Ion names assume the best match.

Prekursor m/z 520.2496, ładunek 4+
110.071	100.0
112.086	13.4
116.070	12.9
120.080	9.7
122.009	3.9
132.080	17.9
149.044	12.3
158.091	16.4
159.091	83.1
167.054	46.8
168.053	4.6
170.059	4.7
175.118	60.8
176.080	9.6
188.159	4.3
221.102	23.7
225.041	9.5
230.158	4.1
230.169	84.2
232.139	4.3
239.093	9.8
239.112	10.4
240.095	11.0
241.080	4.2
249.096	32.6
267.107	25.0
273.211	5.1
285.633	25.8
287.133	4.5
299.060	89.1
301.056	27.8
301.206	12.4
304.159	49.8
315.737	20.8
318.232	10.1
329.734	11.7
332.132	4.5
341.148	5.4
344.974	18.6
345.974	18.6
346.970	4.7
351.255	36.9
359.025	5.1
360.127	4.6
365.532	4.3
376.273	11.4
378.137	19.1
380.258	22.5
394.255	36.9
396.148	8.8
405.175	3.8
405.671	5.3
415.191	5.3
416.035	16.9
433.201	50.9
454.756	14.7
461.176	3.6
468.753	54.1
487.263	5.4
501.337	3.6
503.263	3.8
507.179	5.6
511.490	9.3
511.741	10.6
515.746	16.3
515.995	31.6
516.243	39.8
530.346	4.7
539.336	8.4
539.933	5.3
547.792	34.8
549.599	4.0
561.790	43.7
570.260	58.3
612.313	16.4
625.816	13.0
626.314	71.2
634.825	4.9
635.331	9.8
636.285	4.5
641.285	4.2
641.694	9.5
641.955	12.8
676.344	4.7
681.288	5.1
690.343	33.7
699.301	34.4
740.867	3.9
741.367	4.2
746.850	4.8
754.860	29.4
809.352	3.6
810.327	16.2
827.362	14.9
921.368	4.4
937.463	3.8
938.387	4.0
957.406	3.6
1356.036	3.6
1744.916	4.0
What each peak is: 175.118 y1 +R | 304.159 y2 +E | 433.201 y3 +E | 570.260 y4 +H | 285.633 y4²⁺ | 699.301 y5 +E | 827.362 y6 +Q | 301.206 b1 +[TMT6plex]-A | 329.734 b2²⁺ +K[TMT6plex] | 394.255 b3²⁺ +E | 468.753 b4²⁺ +C[Methylthio] | 561.790 b5²⁺ +W | 626.314 b6²⁺ +E | 690.343 b7²⁺ +Q | 754.860 b8²⁺ +E | 158.091 y1-NH3 | 287.133 y2-NH3 | 415.191 y3-H2O | 681.288 y5-H2O | 341.148 y5-H2O²⁺ | 809.352 y6-H2O | 810.327 y6-NH3 | 405.175 y6-H2O²⁺ | 405.671 y6-NH3²⁺ | 938.387 y7-H2O | 273.211 a1 | 515.746 prec-H2O⁴⁺ | 515.995 prec-NH3⁴⁺ | 239.112 int. EH-CO | 249.096 int. EH-H2O | 267.107 int. EH | 378.137 int. EHE-H2O | 396.148 int. EHE | 110.071 H immonium | 112.086 R-NH3 immonium | 159.091 W immonium | 230.169 intact tag | 516.243 prec-NH3⁴⁺+i
Candidate peptides:
- [TMT6plex]-AK[TMT6plex]EC[Methylthio]WEQEHEER (firm, 99%)
Formula: C82[13C]8H138N22[15N]2O28S2; Mass error: -3.4 ppm; Intensity explained: 61%; Backbone bonds with an ion: 11 of 11; Observed mass: 2076.969 Da

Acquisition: The study covers Mus musculus and Rattus norvegicus. The protease here was trypsin. The instrument in this experiment was Q Exactive HF.